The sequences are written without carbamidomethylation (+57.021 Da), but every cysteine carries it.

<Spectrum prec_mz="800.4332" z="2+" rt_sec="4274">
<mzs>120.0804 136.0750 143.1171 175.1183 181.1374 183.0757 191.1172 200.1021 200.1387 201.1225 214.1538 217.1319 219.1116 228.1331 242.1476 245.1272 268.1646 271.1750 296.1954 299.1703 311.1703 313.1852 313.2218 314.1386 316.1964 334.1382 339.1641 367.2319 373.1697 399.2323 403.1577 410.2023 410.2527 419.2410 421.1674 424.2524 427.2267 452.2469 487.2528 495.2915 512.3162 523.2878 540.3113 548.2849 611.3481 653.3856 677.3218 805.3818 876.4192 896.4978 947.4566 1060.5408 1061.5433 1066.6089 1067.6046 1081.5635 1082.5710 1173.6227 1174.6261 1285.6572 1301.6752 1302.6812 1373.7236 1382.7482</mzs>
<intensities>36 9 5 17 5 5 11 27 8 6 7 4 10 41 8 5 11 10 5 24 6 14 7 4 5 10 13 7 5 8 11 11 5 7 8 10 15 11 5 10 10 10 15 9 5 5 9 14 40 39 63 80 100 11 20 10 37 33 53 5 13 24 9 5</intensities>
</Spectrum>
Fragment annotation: 175.1183 (y1) | 419.2410 (y3) | 548.2849 (y4) | 677.3218 (y5) | 805.3818 (y6) | 876.4192 (y7) | 947.4566 (y8) | 1060.5408 (y9) | 1173.6227 (y10) | 1301.6752 (y11) | 228.1331 (b3) | 299.1703 (b4) | 427.2267 (b5) | 540.3113 (b6) | 271.1750 (y2-NH3) | 410.2023 (b5-NH3) | 523.2878 (b6-NH3) | 200.1387 (a3) | 399.2323 (a5) | 512.3162 (a6) | 200.1021 (internal-AQ) | 214.1538 (internal-QI-CO) | 242.1476 (internal-QI) | 313.1852 (internal-IAQ) | 1061.5433 (y9 isotope)
Possible identities:
1. GGIAQIIAAQEEMLR [99%]
Formula: C68H118N20O22S
Calculated monoisotopic mass: 1598.8450 Da
Intensity explained: 57%
Backbone bonds with an ion: 11 of 14
Protein: Talin-1 (TLN1, Q9Y490)
Location: 2496-2510

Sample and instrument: The biological material was derived from Homo sapiens. Peptide fragmentation: HCD.